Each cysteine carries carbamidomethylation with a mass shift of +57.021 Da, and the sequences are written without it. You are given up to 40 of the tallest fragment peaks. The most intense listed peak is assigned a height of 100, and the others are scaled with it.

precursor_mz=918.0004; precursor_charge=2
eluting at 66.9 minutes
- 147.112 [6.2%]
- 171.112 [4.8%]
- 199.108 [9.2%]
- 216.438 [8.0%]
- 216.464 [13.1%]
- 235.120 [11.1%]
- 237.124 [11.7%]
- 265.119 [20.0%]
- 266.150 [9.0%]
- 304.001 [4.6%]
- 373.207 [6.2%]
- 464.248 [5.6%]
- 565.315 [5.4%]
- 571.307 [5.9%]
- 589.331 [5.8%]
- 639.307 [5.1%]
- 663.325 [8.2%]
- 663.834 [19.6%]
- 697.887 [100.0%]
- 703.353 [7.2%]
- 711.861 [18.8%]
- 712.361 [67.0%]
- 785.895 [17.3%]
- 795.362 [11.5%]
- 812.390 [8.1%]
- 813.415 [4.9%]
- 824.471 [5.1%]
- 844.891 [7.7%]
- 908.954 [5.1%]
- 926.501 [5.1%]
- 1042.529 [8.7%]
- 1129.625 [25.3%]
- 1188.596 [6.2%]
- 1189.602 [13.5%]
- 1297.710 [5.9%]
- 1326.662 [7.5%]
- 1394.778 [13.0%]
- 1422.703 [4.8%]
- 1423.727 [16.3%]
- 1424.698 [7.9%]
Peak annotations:
* 147.11 = y1+
* 373.21 = y3+
* 571.31 = y5+
* 1129.63 = y11+
* 565.32 = y11++
* 1297.71 = y13+
* 697.89 = y14++
* 266.15 = int PPA
* 464.25 = int PTPPA
Assignment: ELPTPPAPPPAPVPTPEK
Confidence: 0.90
Elemental formula: C86H135N19O25
Precursor error: -0.8 ppm
Source protein: Proline rich coiled-coil 2A (PRRC2A, E1BAF6)
Protein's organism: Bos taurus
Observed mass: 1833.986 Da
Order not shown by the fragments: E1-T4, P6-A7, P8-V13, P14-T15, P16-E17

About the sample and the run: The sample material stems from Bos taurus. Conditions of this sample: material: testes parenchyma. Protease for the digest: trypsin. Instrument used: Q Exactive. Fragmentation used: HCD.